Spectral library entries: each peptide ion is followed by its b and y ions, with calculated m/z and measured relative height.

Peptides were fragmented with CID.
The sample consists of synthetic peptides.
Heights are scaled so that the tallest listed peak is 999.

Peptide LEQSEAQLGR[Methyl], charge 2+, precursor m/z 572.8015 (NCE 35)
189.135	60	y1
243.134	220	b2
246.156	270	y2
359.240	370	y3
371.193	230	b3
451.738	999	y8++
458.225	110	b4
487.299	380	y4
516.259	80	y9++
558.336	949	y5
587.267	250	b5
658.304	150	b6
687.378	270	y6
774.410	679	y7
786.363	150	b7
899.447	190	b8
902.469	500	y8
956.468	100	b9

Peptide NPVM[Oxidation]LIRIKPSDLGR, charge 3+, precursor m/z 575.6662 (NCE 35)
175.119	30	y1
212.103	20	b2
311.171	70	b3
322.672	110	y6++
345.224	250	y3
386.719	20	y7++
420.742	60	b7++
443.261	30	y8++
458.207	60	b4
460.251	50	y4
477.284	30	b8++
521.312	90	y9++
541.331	250	b9++
547.283	200	y5
589.858	20	b10++
633.374	40	b11++
634.396	100	y11++
644.336	999	y6
684.375	50	b6
690.887	320	b12++
707.914	480	y12++
747.429	50	b13++
757.448	200	y13++
772.431	60	y7
775.940	30	b14++
805.974	60	y14++
840.476	50	b7
885.515	20	y8
953.560	110	b8
1081.655	30	b9

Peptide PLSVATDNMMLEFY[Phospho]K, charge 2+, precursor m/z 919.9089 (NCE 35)
298.176	60	b3
390.142	200	y2
397.245	80	b4
468.282	80	b5
521.213	20	y7++
537.211	360	y3
569.329	50	b6
578.234	20	y8++
666.253	220	y4
684.356	210	b7
686.272	30	y10++
721.790	50	y11++
771.324	60	y12++
779.338	300	y5
798.399	70	b8
814.840	230	y13++
871.382	360	y14++
910.378	999	y6
929.440	50	b9
1041.418	130	y7
1060.480	90	b10
1155.461	490	y8
1173.564	120	b11
1270.488	390	y9
1302.607	190	b12
1371.536	599	y10
1442.573	609	y11
1449.675	110	b13
1541.642	170	y12
1628.674	250	y13
1692.705	60	b14
1741.758	20	y14

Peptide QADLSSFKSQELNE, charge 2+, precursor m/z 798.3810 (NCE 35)
262.103	363	y2
315.130	182	b3
375.187	227	y3
428.214	227	b4
497.746	454	y8++
504.230	136	y4
515.246	227	b5
541.262	45	y9++
584.778	318	y10++
602.278	409	b6
611.291	227	b11++
632.289	136	y5
641.320	91	y11++
667.833	272	b12++
698.833	272	y12++
719.321	454	y6
724.854	908	b13++
734.352	182	y13++
749.346	409	b7
847.416	908	y7
877.441	272	b8
964.473	182	b9
994.484	545	y8
1081.516	999	y9
1092.532	409	b10
1168.548	999	y10
1221.575	636	b11
1281.632	272	y11
1334.659	954	b12
1396.659	454	y12

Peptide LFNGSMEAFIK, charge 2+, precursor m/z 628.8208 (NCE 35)
260.197	50	y2
261.160	210	b2
304.176	10	y5++
369.696	20	y6++
375.203	80	b3
407.265	80	y3
413.212	20	y7++
432.224	50	b4
441.723	30	y8++
478.302	110	y4
498.745	170	y9++
519.256	30	b5
572.279	170	y10++
607.345	709	y5
650.297	20	b6
738.385	150	y6
779.339	20	b7
825.417	140	y7
850.376	30	b8
882.439	320	y8
996.482	999	y9
997.445	480	b9
1110.529	120	b10
1143.550	40	y10

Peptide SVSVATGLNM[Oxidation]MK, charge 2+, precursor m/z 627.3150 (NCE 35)
187.108	61	b2
274.140	61	b3
278.153	76	y2
355.172	318	y6++
373.208	76	b4
425.189	166	y3
441.215	61	y8++
444.245	212	b5
534.265	787	y10++
539.232	620	y4
545.293	197	b6
583.799	30	y11++
602.314	91	b7
652.316	257	y5
709.337	954	y6
715.398	151	b8
810.385	999	y7
829.441	91	b9
881.422	908	y8
976.477	76	b10
980.490	166	y9
1067.522	469	y10
1107.517	166	b11

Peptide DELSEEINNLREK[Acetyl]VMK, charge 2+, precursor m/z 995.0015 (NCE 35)
358.161	40	b3
377.222	120	y3
445.193	20	b4
547.327	70	y4
574.235	50	b5
643.866	120	y10++
676.370	120	y5
703.278	150	b6
708.387	110	y11++
772.909	40	y12++
806.894	140	b13++
816.362	310	b7
832.471	190	y6
856.429	150	b14++
872.967	380	y14++
921.949	130	b15++
930.405	220	b8
937.488	999	y15++
945.555	230	y7
1044.448	50	b9
1059.598	190	y8
1157.532	80	b10
1173.641	500	y9
1286.725	170	y10
1313.633	180	b11
1415.767	100	y11
1442.676	130	b12
1544.810	80	y12
1612.781	220	b13
1631.842	110	y13
1711.850	340	b14
1744.926	20	y14
1842.890	100	b15

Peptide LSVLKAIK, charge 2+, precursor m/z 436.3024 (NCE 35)
147.113	170	y1
201.123	300	b2
260.197	50	y2
300.192	110	b3
331.234	190	y3
336.244	609	y6++
379.760	769	y7++
413.276	90	b4
459.329	280	y4
541.371	30	b5
572.413	799	y5
612.408	150	b6
671.481	999	y6
725.492	420	b7
758.513	480	y7

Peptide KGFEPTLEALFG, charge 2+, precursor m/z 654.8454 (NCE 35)
223.108	90	y2
336.192	10	y3
462.235	40	b4
487.253	80	b9++
536.271	10	y5
543.795	300	b10++
617.329	999	b11++
773.419	30	b7
847.456	20	y8
902.462	40	b8
973.499	100	b9
1086.583	460	b10

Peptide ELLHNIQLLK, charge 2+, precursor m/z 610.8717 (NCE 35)
243.134	160	b2
260.197	160	y2
356.218	40	b3
360.706	10	b6++
373.281	160	y3
424.735	70	b7++
433.266	959	y7++
481.277	110	b8++
489.808	919	y8++
493.277	180	b4
501.340	200	y4
537.819	30	b9++
546.350	290	y9++
614.424	90	y5
720.404	140	b6
728.466	999	y6
848.462	190	b7
865.525	789	y7
961.547	270	b8
978.609	220	y8
1074.631	300	b9

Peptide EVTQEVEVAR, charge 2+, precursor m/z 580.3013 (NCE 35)
175.119	90	y1
229.118	90	b2
246.156	430	y2
330.166	30	b3
345.224	400	y3
415.722	130	y7++
458.225	100	b4
466.246	899	y8++
474.267	999	y4
515.780	30	y9++
573.336	579	y5
587.267	30	b5
686.336	120	b6
702.378	599	y6
815.378	60	b7
830.437	180	y7
914.447	100	b8
931.484	370	y8
985.484	60	b9

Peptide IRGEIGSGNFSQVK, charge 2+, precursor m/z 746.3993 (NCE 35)
246.181	213	y2
270.192	98	b2
327.214	49	b3
357.201	131	b7++
374.240	65	y3
385.711	49	b8++
390.206	33	y7++
433.722	33	y8++
442.733	49	b9++
456.257	475	b4
461.272	279	y4
462.233	65	y9++
516.267	360	b10++
518.775	33	y10++
559.783	180	b11++
569.341	344	b5
583.296	33	y11++
608.340	279	y5
623.812	344	b12++
626.362	164	b6
673.347	262	b13++
689.857	164	y13++
713.394	639	b7
722.383	180	y6
770.416	131	b8
779.405	164	y7
866.437	131	y8
884.458	426	b9
923.458	426	y9
1031.527	491	b10
1036.542	377	y10
1118.559	279	b11
1222.606	393	y12
1246.617	999	b12
1345.686	672	b13

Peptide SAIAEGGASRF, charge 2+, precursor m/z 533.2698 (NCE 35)
159.076	20	b2
166.086	160	y1
272.160	190	b3
322.187	120	y2
343.198	190	b4
397.693	30	y8++
409.219	230	y3
450.730	999	b10++
454.235	440	y9++
472.240	380	b5
480.257	110	y4
489.754	20	y10++
586.283	70	b7
594.299	779	y6
657.320	130	b8
723.342	390	y7
744.352	100	b9
794.379	460	y8
900.453	480	b10
907.463	50	y9

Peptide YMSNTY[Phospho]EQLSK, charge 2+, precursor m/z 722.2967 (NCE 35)
234.145	40	y2
295.111	140	b2
347.229	40	y3
382.143	60	b3
474.707	20	y7++
475.287	60	y4
496.186	30	b4
531.729	10	y8++
575.245	270	y9++
597.234	70	b5
604.330	120	y5
640.765	130	y10++
840.263	40	b6
847.360	270	y6
948.407	230	y7
969.306	20	b7
1062.450	220	y8
1097.365	40	b8
1149.482	999	y9
1210.449	90	b9
1280.523	40	y10
1297.481	30	b10